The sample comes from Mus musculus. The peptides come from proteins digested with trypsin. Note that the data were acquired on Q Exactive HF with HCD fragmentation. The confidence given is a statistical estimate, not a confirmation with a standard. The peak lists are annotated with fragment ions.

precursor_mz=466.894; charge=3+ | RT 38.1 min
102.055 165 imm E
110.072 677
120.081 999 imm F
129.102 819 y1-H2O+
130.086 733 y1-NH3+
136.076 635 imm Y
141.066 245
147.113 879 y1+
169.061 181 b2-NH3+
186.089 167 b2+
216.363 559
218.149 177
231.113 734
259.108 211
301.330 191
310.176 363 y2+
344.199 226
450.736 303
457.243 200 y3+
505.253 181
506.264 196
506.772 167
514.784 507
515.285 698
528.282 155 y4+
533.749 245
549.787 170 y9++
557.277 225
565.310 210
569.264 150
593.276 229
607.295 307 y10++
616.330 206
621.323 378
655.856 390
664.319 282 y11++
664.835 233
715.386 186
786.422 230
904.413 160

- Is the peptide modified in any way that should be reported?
  Yes, the peptide bears deamidation on N3.

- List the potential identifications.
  {"ANN(deam)RVADEAFYK": "95%"}